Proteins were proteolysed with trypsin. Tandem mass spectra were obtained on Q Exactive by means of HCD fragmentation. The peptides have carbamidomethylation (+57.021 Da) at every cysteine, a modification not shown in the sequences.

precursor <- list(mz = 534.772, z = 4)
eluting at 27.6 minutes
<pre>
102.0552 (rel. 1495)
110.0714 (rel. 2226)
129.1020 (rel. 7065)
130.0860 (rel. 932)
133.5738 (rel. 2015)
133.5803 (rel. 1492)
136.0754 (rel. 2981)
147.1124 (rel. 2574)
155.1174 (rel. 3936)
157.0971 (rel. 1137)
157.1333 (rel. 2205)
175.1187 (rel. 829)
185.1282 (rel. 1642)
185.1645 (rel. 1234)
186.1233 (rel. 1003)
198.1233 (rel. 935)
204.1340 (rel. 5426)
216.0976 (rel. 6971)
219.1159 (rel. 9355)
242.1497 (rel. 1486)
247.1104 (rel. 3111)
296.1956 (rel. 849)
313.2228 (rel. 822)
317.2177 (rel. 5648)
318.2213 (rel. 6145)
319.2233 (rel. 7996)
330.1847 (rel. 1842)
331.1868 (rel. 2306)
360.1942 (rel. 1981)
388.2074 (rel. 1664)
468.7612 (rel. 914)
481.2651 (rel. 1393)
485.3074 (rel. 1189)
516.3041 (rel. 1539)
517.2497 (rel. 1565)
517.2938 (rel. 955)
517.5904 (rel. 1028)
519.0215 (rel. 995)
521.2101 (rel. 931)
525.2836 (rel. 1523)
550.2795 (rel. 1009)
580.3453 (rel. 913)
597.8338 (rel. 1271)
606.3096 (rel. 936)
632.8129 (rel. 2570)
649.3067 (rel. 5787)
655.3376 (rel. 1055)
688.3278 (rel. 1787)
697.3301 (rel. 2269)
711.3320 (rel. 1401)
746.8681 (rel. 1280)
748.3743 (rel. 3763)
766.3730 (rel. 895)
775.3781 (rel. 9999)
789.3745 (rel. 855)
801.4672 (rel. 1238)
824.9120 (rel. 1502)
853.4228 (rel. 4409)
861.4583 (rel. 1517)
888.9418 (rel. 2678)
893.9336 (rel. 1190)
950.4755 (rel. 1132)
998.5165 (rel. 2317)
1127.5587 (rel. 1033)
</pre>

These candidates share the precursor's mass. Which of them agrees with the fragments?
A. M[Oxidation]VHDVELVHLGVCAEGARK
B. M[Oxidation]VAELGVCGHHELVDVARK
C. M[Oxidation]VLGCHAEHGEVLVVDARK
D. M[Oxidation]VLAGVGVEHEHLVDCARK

D; M[Oxidation]VLAGVGVEHEHLVDCARK. The number of matched b and y ions is 2 for A, 2 for B, 4 for C and 17 for D.

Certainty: 0.99
Peak labels: 775.3781 -> y13++ | 219.1159 -> a2 | 129.1020 -> y1-H2O | 649.3067 -> y5 | 853.4228 -> y15++ | 748.3743 -> y6 | 247.1104 -> b2 | 888.9418 -> y16++ | 147.1124 -> y1 | 632.8129 -> y10++ | 998.5165 -> y8 | 697.3301 -> y11++ | 110.0714 -> imm H | 157.1333 -> LA-CO internal | 360.1942 -> b3 | 688.3278 -> y11-H2O++ | 185.1282 -> LA internal | 517.2497 -> y13+++ | 861.4583 -> y7 | 824.9120 -> y14++ | 102.0552 -> imm E | 242.1497 -> LAG internal | 746.8681 -> y12++ | 157.0971 -> GV internal | 1127.5587 -> y9 | 550.2795 -> y14+++ | 130.0860 -> y1-NH3 | 580.3453 -> b7-CH4SO | 766.3730 -> y13-H2O++ | 296.1956 -> b3-CH4SO